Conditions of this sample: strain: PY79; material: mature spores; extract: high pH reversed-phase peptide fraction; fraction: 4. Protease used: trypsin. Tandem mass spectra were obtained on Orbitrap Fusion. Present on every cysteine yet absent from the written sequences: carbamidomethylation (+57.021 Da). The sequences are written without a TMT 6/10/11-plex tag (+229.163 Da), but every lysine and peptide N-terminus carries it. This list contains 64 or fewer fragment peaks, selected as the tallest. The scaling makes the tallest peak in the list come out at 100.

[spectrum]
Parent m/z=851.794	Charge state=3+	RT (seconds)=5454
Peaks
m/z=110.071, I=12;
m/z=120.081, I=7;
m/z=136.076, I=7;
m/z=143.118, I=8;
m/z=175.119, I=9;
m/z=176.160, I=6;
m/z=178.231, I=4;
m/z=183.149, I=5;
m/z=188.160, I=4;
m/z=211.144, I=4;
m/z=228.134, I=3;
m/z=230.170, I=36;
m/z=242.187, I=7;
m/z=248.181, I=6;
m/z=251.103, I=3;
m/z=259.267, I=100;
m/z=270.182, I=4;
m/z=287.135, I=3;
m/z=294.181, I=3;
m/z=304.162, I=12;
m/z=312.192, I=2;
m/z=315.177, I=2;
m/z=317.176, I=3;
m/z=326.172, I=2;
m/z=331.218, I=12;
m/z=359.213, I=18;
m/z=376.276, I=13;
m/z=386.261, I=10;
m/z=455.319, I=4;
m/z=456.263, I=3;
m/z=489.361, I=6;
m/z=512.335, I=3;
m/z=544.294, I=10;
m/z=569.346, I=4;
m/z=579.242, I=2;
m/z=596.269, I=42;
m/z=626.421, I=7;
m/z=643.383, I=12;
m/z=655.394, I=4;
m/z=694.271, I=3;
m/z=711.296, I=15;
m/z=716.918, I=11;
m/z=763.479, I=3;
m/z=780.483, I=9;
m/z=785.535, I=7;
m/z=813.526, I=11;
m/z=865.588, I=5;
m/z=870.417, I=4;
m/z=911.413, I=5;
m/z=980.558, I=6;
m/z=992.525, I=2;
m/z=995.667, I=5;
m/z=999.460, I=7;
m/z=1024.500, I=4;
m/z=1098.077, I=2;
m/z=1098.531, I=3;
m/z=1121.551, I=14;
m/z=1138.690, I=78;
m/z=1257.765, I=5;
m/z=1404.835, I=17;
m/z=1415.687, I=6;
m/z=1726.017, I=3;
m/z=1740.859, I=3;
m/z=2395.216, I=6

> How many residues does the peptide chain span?
The peptide has 17 residues.

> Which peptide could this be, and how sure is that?
- EPKPLDFFPLTVN[Deamidated]YEER (0.99)

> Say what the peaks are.
120.081 → immonium F
136.076 → immonium Y
175.119 → y1
183.149 → internal PL-CO
211.144 → internal PL
230.170 → intact tag
287.135 → y2-NH3
294.181 → internal PLT-H2O
304.162 → y2
312.192 → internal PLT
326.172 → internal PLD
331.218 → a1
359.213 → b1
455.319 → internal PK
456.263 → b2
512.335 → b5^2+
579.242 → y4-NH3
596.269 → y4
643.383 → b7^2+
694.271 → y5-NH3
711.296 → y5
716.918 → b8^2+
780.483 → internal PKPLD
785.535 → a3
813.526 → b3
911.413 → y7
1024.500 → y8
1098.077 → y16^2+
1121.551 → y9
1138.690 → b6
1415.687 → y11
1726.017 → b11-H2O
1740.859 → y14

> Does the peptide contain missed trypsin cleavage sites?
No.

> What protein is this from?
Polyribonucleotide nucleotidyltransferase (pnp, P50849), residues 50 to 66.